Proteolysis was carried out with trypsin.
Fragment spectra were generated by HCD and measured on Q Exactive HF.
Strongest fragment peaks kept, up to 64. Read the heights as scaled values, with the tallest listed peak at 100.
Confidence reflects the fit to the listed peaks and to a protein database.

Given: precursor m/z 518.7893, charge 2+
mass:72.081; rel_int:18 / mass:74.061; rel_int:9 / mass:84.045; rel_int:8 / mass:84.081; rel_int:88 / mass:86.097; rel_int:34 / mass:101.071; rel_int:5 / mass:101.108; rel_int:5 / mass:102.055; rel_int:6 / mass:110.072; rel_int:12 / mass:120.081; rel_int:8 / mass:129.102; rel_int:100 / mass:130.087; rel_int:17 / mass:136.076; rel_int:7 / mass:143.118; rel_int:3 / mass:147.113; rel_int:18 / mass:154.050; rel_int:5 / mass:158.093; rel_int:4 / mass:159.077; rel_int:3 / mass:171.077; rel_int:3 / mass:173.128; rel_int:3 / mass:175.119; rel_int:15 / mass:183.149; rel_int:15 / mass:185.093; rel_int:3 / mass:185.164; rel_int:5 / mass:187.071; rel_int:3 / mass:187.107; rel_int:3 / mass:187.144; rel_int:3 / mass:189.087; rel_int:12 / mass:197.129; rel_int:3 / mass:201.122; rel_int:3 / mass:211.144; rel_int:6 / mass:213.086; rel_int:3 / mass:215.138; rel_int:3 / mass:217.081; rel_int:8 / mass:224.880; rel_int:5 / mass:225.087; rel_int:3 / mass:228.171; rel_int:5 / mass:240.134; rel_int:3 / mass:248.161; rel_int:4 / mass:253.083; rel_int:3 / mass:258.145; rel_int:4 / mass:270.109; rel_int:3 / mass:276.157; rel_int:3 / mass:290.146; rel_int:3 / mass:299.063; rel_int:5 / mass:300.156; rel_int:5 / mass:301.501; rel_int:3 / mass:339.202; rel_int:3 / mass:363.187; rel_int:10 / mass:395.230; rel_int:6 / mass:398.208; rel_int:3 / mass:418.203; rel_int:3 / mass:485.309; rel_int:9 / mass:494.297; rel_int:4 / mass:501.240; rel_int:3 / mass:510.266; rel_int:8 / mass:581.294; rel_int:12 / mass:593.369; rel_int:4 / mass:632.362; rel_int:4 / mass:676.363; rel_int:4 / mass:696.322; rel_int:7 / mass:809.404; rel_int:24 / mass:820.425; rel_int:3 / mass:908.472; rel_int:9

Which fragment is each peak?
147.113 (y1) | 276.157 (y2) | 363.187 (y3) | 581.294 (y5) | 696.322 (y6) | 809.404 (y7) | 908.472 (y8) | 228.171 (b2) | 129.102 (y1-H2O) | 130.087 (y1-NH3) | 258.145 (y2-H2O) | 211.144 (b2-NH3) | 101.108 (a1) | 300.156 (int(LDA)) | 72.081 (Imm-V) | 84.045 (Imm-E-H2O) | 84.081 (Imm-K-NH3) | 86.097 (Imm-L/I) | 102.055 (Imm-E) | 120.081 (Imm-F)

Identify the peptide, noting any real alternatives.
KVLDAFSEK
Est. probability: 99%
Next best: none found

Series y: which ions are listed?
y1, y2, y3, y5, y6, y7 and y8.

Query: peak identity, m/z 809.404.
Peak at m/z 809.404, assigned y7: the last 7 residues (LDAFSEK), charge 1+.